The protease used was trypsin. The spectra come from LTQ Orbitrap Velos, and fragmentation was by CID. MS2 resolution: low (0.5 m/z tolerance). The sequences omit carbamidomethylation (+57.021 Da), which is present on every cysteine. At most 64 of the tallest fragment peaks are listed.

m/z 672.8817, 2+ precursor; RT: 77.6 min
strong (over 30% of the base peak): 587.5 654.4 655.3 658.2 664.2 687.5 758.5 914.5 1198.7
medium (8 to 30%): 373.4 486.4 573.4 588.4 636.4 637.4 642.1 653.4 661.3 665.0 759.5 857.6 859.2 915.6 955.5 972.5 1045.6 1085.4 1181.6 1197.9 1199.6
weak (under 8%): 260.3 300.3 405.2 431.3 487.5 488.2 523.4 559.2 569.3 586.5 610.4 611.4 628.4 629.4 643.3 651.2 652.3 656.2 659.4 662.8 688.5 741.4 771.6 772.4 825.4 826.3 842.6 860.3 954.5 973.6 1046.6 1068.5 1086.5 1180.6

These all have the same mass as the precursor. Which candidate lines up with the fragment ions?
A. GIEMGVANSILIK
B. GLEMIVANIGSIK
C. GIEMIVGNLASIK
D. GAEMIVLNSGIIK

The answer is GIEMGVANSILIK, option A. Matched b and y fragment ions: 20 for A, 10 for B, 10 for C and 6 for D.

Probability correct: 99%
Peak identities:
664.2  p-H2O++
758.5  y7+
1198.7  b12+
914.5  y9+
687.5  y6+
658.2  b7+
1045.6  y10+
857.6  y8+
1199.6  b12+ isotope
373.4  y3+
972.5  b10+
486.4  y4+
759.5  y7+ isotope
573.4  y5+
915.6  y9+ isotope
1181.6  b12-NH3+
955.5  b10-NH3+
569.3  b6-H2O+
1180.6  b12-H2O+
1046.6  y10+ isotope
954.5  b10-H2O+
300.3  b3+
523.4  y10++
488.2  b5+
260.3  y2+
741.4  y7-NH3+
431.3  b4+
772.4  b8+
688.5  y6+ isotope
1068.5  b11-NH3+
973.6  b10+ isotope
487.5  y4+ isotope